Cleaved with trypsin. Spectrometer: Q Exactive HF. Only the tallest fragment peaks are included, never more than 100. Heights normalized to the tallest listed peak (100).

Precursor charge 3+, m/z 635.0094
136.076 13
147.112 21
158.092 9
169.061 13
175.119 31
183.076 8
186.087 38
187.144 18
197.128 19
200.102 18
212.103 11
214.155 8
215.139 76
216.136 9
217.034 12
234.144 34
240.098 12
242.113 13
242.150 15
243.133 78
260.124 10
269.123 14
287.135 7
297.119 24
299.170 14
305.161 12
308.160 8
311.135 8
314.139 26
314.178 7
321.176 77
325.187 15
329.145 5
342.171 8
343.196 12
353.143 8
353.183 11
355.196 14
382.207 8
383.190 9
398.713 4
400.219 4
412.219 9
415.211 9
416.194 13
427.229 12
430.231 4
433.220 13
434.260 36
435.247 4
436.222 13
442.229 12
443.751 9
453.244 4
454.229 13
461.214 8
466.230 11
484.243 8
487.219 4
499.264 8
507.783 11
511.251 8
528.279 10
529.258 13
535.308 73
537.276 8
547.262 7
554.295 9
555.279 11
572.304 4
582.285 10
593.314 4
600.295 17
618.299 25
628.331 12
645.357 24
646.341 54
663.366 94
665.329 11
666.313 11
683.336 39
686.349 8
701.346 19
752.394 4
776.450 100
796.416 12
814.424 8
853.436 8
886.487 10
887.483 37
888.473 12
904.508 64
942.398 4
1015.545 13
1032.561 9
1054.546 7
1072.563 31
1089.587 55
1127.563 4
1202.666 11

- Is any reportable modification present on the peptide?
  No, nothing to report.

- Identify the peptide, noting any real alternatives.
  {"LEAQSATLGQQIQTLSSK": "high, 99%"}

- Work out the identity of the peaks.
  147.112: y1
158.092: int GQ-CO
186.087: int GQ
200.102: int AQ
214.155: int QI-CO
215.139: a2
216.136: y2-H2O
234.144: y2
242.113: int SAT-H2O
242.150: int QI
243.133: b2
260.124: int SAT
269.123: int AQS-H2O
287.135: int AQS
299.170: int LGQ
311.135: int EAQ-H2O
321.176: y3
325.187: int IQT-H2O
329.145: int EAQ
343.196: int IQT
400.219: int TLGQ
427.229: int LGQQ
430.231: int QTLS
434.260: y4
442.229: b4
443.751: y8-H2O 2+
507.783: y9-H2O 2+
511.251: b5-H2O
529.258: b5
535.308: y5
554.295: y16 3+
572.304: a6
582.285: b6-H2O
600.295: b6
645.357: y6-H2O
646.341: y6-NH3
663.366: y6
683.336: b7-H2O
701.346: b7
776.450: y7
796.416: b8-H2O
814.424: b8
853.436: b9-H2O
887.483: y8-NH3
904.508: y8
1015.545: y9-NH3
1032.561: y9
1072.563: y10-NH3
1089.587: y10
1127.563: b11
1202.666: y11